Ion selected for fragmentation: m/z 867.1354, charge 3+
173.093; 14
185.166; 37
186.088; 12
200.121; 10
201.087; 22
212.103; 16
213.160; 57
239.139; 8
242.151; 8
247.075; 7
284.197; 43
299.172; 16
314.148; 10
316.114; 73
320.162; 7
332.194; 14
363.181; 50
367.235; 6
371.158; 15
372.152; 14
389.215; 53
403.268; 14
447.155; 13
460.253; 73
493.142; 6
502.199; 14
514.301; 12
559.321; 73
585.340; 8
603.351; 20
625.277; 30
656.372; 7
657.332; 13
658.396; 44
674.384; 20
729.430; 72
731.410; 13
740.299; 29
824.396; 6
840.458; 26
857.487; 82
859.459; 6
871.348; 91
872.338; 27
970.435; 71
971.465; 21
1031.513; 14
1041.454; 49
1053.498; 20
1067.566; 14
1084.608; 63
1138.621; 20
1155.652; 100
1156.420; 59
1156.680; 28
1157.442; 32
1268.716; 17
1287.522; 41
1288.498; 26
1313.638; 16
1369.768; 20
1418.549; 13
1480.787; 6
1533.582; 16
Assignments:
1155.652  y12
857.487  y9
559.321  y6
460.253  y5
729.430  y8
1084.608  y11
213.160  b2
389.215  y4
658.396  y7
284.197  b3
185.166  a2
840.458  y9-NH3
603.351  b6
674.384  b7
1369.768  y14
1138.621  y12-NH3
1268.716  y13
299.172  int(IAN)
1313.638  b15-H2O
372.152  int(DGAQ)
1031.513  b12
332.194  y3
173.093  int(TA)
731.410  b8
186.088  int(AN)
514.301  b5-H2O
314.148  int(AGNA)
585.340  b6-H2O
242.151  int(LQ)
320.162  int(AFT)
656.372  b7-H2O
859.459  b10
ID: VLAFTAAGGADGAQTIANLQAVVAGNAK, probability 99%
Modified residues: none; Elemental formula: C113H187N33O37; Calculated mass: 2598.3766 Da; Matched intensity: 54%; Bonds covered: 18 of 27; Taxon: Brucella abortus; Order taken from the database: V1-L2, F4-A6, G9-A10, D11-G12, A13-Q14, N18-L19, N26-K28

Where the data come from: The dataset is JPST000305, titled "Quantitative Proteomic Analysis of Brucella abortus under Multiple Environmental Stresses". Sample from Brucella abortus. Proteins were digested with trypsin. For these measurements the instrument was Q Exactive.